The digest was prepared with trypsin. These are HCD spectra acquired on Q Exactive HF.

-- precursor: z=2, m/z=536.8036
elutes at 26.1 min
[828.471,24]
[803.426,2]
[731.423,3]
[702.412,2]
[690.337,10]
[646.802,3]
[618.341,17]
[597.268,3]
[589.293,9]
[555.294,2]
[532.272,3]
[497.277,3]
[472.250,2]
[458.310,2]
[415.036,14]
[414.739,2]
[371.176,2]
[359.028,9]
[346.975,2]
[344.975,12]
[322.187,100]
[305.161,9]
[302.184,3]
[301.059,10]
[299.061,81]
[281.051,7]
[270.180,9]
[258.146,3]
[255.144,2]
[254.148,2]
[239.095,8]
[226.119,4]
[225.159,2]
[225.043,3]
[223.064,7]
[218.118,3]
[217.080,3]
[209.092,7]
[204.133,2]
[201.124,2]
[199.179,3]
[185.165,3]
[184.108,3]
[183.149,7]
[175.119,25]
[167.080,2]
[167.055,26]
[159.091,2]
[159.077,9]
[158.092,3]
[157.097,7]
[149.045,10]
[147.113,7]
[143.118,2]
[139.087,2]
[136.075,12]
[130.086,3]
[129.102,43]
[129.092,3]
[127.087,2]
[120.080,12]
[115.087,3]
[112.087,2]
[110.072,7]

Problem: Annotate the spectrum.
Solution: a2 = 129.102, y1-NH3 = 130.086, b2-H2O = 139.087, y1 = 147.113, b2 = 157.097, y2 = 204.133, b3 = 270.180, y6 = 532.272, y7 = 589.293, y8 = 690.337, y9 = 803.426

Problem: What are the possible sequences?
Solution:
* GVLLTGPSGSGK (confidence 0.99)

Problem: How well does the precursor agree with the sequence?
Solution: The calculated m/z equals 536.8035; accordingly, the error equals +0.2 ppm.

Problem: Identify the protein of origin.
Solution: Cell division cycle protein 48 (sCdc48, B7G1T3), residues 367 to 378.

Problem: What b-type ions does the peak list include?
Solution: b2 and b3.